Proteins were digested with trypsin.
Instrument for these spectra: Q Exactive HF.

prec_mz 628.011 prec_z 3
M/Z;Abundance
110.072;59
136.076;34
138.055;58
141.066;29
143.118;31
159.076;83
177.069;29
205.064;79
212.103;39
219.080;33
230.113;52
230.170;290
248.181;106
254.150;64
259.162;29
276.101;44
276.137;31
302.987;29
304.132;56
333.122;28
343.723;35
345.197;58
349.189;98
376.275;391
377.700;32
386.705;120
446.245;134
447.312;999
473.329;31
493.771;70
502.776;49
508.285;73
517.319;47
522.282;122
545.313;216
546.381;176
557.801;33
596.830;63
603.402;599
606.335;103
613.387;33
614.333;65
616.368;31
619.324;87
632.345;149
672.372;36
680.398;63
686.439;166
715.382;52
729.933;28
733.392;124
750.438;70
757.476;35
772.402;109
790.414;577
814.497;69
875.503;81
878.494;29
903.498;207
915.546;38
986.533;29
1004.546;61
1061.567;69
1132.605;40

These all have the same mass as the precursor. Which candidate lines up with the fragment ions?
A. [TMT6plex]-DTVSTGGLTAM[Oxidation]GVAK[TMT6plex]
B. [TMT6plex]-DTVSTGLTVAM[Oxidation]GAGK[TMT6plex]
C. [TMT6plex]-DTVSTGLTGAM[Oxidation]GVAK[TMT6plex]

(C)
Matched b and y fragment ions: 13 for A, 10 for B and 16 for C.

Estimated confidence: high
Ion assignments:
447.312 y2
603.402 y4
790.414 b6
376.275 y1
230.170 intact tag
545.313 b3
903.498 b7
546.381 y3
686.439 y5-64
632.345 b4
446.245 b2
733.392 b5
772.402 b6-18
159.076 internal-TG
875.503 a7
205.064 internal-M[Oxidation]G
750.438 y5
814.497 y7-64
1061.567 b9
614.333 b4-18
1004.546 b8
345.197 b1
304.132 internal-M[Oxidation]GV
230.113 internal-TGA
715.382 b5-18
517.319 a3
276.101 internal-GAM[Oxidation]
1132.605 b10
212.103 internal-TGA-18
915.546 y8-64
757.476 y6-64
219.080 internal-AM[Oxidation]
141.066 internal-TG-18
986.533 b8-18
878.494 y7
177.069 internal-M[Oxidation]G-28
333.122 internal-GAM[Oxidation]G